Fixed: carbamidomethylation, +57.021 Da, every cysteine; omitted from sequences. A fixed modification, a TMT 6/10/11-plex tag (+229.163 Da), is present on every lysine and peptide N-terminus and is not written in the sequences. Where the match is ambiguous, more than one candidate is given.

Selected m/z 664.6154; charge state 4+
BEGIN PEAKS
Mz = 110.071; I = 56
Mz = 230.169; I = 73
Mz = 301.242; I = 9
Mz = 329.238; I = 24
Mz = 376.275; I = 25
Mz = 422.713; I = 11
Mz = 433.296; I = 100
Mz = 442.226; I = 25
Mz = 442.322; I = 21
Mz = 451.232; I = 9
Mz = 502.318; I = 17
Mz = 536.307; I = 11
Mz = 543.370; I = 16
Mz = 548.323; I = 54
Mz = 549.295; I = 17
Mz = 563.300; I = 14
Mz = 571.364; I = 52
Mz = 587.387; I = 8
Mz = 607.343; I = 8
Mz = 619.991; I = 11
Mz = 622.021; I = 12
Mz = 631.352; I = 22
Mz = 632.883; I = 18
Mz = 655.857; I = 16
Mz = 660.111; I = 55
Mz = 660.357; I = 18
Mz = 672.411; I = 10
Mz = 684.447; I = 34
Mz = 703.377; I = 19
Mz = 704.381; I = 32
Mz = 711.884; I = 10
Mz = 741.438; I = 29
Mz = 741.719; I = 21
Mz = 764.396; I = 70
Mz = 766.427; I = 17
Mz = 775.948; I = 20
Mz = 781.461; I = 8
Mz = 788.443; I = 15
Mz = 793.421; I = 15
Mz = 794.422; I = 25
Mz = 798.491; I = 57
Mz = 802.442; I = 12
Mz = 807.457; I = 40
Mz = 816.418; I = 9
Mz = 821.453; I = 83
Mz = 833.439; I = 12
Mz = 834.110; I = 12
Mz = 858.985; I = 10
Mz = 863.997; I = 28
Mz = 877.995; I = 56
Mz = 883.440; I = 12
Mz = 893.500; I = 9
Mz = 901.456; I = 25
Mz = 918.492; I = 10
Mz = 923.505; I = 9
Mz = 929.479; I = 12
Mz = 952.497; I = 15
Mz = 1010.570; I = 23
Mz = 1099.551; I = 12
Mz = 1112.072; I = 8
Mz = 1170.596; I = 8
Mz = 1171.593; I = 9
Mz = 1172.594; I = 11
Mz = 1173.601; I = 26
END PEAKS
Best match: VIELNPDKNCIHTDN[+0.9840]GK - high
Modifications: deamidation on N15 | Chemical formula: C106[13C]12H194N27[15N]3O36S | Theoretical neutral mass: 2654.4306 Da | Precursor mass error: +0.7 ppm | Matched intensity: 68% | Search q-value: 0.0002 | Neutral mass: 2654.432 Da | Residues the ladder does not order: P6-D7, K8-N9, T13-D14
Labelled peaks: y2 = 433.296, b10^2+ = 821.453, tag ion = 230.169, y5 = 764.396, b5 = 798.491, immonium H = 110.071, b11^2+ = 877.995, prec-H2O^4+ = 660.111, y3 = 548.323, b3 = 571.364, b4 = 684.447, b9^2+ = 741.438, y6 = 901.456, y6-H2O^2+ = 442.226, y1 = 376.275, b1 = 329.238, b7 = 1010.570, b12^3+ = 631.352, b15^3+ = 741.719, b2 = 442.322, b14^3+ = 703.377, prec-NH3^4+ = 660.357, y10^3+ = 549.295, a3 = 543.370, y6-H2O = 883.440, y12^2+ = 929.479, y12^3+ = 619.991, y6^2+ = 451.232, a1 = 301.242, b5-NH3 = 781.461, b15^2+ = 1112.072

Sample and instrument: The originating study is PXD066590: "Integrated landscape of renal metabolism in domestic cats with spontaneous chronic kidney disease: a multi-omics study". This one is from Felis catus. The peptides result from digestion with trypsin. Note that the instrument was Orbitrap Fusion Lumos.